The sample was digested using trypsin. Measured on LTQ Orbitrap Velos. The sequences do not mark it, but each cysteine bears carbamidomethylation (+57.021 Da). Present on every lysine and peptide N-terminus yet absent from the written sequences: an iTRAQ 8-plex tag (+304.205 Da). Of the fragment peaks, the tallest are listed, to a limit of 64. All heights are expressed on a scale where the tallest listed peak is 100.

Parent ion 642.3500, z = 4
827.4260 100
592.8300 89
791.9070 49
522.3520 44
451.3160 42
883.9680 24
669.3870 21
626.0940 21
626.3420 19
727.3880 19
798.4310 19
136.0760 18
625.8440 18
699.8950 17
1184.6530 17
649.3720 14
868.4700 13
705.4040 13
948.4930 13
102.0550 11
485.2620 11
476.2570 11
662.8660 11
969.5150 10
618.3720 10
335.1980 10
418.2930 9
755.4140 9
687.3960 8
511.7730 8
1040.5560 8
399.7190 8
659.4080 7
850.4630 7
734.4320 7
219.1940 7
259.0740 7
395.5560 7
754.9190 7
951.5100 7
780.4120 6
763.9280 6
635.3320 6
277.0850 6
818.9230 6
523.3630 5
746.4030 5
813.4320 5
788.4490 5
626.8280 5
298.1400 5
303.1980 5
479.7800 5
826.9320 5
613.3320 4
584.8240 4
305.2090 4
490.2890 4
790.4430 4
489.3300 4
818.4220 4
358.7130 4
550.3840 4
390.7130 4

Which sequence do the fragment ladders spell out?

Since the precursor at m/z 642.3500 has charge 4+, its neutral mass is 2565.371 Da.

y ladder, read from the C-terminal end, beginning with water plus a proton (19.018):
y1 451.3160: +432.2982 = K(+304.21)
y2 522.3520: +71.0360 = A
y3 659.4080: +137.0560 = H
y4 788.4490: +129.0410 = E
y? 1184.6530: +396.2040 = unidentified residues
The last y ion falls 1381.73 short of MH+, which corresponds to unidentified residues

b-ion series, N-terminus onward, starting at 1.007 (a proton):
b1 418.2930: +417.2857 = L/I with the terminal +304.21
b2 489.3300: +71.0370 = A
b3 618.3720: +129.0420 = E
b4 705.4040: +87.0320 = S
b5 868.4700: +163.0660 = Y
b6 969.5150: +101.0450 = T
b7 1040.5560: +71.0410 = A

From b 1040.5560, y 1184.6530 and the neutral mass: 342.18 = perhaps R + W (order unknown)

Sequence with mass gaps: LAESYTA(342.18 Da)(396.2040 Da)EHAK. L stands for leucine or isoleucine, which have the same mass.

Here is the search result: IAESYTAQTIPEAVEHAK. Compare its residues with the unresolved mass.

342.18 = QTI (calculated 342.190)
396.2040 = PEAV (calculated 396.201)
Peptide mass: 2565.390 Da (calculated).

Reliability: 99%
Peak identities: 102.0550 imm. E, 136.0760 imm. Y, 298.1400 internal-PEA, 305.2090 intact tag, 395.5560 y8 3+, 418.2930 b1, 451.3160 y1, 479.7800 y6 2+, 489.3300 b2, 522.3520 y2, 592.8300 y8 2+, 618.3720 b3, 649.3720 y9 2+, 659.4080 y3, 687.3960 b4-H2O, 699.8950 y10 2+, 705.4040 b4, 754.9190 y11-H2O 2+, 755.4140 y11-NH3 2+, 763.9280 y11 2+, 788.4490 y4, 790.4430 y12-H2O 2+, 850.4630 b5-H2O, 868.4700 b5, 951.5100 b6-H2O, 969.5150 b6, 1040.5560 b7, 1184.6530 y8